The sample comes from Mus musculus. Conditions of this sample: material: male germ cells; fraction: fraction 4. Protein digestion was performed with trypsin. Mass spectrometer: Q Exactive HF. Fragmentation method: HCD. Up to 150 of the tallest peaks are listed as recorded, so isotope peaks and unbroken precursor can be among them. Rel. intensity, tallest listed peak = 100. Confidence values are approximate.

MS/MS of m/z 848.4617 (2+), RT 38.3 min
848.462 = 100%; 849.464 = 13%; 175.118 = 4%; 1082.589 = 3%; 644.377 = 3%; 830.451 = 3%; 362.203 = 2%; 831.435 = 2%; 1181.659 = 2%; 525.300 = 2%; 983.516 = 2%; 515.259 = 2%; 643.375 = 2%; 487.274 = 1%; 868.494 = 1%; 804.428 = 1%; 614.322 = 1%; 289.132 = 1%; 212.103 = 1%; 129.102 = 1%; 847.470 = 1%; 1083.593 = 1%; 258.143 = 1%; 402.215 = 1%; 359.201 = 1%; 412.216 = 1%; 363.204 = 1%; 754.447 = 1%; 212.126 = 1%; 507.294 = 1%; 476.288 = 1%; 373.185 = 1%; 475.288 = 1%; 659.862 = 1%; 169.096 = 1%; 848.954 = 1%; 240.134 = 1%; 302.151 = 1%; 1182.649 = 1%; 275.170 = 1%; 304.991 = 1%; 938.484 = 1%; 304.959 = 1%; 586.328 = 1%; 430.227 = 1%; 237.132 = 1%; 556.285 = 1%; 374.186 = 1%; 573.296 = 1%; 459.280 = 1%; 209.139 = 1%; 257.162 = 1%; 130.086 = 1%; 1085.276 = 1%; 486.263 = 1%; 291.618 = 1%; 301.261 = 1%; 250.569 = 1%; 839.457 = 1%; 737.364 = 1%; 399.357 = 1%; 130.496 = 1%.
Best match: YTLHVVDNPAVKPSR (prob. 99%)
Chemical formula: C76H122N22O22; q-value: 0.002; Source protein: eEF1A lysine and N-terminal methyltransferase (Mettl13, Q91YR5); Residues: 282-296; Precursor neutral mass: 1694.909 Da
Peak identities: 175.118 y_1, 359.201 y_3, 515.259 b_4, 586.328 a_5, 614.322 b_5, 659.862 y_12 2+, 754.447 y_7, 839.457 prec-H2O 2+, 848.462 prec 2+, 868.494 y_8, 983.516 y_9, 1082.589 y_10, 1083.593 y_10 13C, 1181.659 y_11